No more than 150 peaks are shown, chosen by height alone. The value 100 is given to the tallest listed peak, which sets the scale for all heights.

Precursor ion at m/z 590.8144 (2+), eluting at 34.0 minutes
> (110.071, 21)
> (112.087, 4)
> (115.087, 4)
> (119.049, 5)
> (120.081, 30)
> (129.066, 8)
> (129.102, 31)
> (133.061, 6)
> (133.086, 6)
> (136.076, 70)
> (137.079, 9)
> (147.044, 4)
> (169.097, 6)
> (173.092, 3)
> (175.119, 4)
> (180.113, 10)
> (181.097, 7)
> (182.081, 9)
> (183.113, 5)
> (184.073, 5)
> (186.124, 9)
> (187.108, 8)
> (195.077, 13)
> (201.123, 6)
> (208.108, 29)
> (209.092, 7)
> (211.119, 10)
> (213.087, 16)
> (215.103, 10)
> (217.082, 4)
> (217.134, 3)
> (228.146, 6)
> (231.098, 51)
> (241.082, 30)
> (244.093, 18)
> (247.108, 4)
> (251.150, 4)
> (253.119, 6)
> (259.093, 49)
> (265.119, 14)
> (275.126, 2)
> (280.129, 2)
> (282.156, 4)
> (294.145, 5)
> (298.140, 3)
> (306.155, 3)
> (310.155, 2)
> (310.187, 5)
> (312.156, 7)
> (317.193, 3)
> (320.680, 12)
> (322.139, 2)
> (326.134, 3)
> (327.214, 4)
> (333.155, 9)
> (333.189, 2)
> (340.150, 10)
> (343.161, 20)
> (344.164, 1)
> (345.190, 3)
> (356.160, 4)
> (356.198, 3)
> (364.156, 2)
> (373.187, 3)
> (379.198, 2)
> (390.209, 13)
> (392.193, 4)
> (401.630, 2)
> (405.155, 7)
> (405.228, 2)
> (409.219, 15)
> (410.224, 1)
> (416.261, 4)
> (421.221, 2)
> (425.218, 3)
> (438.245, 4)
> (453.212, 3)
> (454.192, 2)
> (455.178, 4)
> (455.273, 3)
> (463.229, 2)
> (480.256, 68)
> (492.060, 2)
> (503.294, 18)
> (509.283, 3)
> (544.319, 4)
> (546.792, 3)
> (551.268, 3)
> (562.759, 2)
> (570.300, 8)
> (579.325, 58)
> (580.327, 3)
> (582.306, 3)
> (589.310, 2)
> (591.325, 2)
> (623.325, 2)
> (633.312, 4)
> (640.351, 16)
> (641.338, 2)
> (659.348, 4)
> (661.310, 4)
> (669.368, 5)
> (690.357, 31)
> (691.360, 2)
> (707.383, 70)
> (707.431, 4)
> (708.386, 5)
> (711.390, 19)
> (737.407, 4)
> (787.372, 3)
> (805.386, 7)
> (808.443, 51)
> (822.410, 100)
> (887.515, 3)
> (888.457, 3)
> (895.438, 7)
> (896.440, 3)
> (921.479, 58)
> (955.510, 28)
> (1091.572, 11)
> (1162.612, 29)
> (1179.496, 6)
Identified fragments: 333.189: y3, 390.209: y4, 503.294: y5, 640.351: y6, 320.680: y6++, 711.390: y7, 356.198: y7++, 808.443: y8, 955.510: y9, 373.187: b3, 1091.572: b10, 623.325: y6-NH3, 208.108: b2-H2O, 209.092: b2-NH3, 356.160: b3-NH3, 453.212: b4-NH3, 661.310: b6-NH3, 345.190: a3, 582.306: parent-NH3++, 306.155: internal PAH, 327.214: internal IGR, 110.071: immonium H, 112.087: immonium R-NH3, 120.081: immonium F
ID: QPFPAHIGRSA
Assignment confidence: high, 99%
Close rivals: none
Modifications: none
Formula: C53H81N17O14
Monoisotopic mass: 1179.6149 Da
Precursor mass error: -0.5 ppm
Intensity explained: 21%
Bonds covered: 8 of 10
Protein match: ARF GTPase-activating protein GIT2 (GIT2, Q14161)
Taxon: Homo sapiens
Order taken from the database: Q1-P2, R9-S10
Probably mixed in: EEVDQVARAY (2+, m/z 590.29): 182.081: y1, 253.119: y2, 259.093: b2, 409.219: y3, 480.256: y4, 579.325: y5, 707.383: y6, 822.410: y7, 921.479: y8

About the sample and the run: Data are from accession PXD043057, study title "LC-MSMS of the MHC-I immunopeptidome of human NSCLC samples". Organism of origin: Homo sapiens. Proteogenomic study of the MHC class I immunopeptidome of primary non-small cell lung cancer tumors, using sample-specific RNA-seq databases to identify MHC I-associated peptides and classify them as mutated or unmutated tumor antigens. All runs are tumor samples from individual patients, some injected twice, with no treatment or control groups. Experimental condition: material: lung tumor tissue; clinical group: non-small cell lung carcinoma; extract: MHC class I immunoprecipitation (W6/32), eluted peptides. No protease was added before measurement. Instrument used: orbitrap.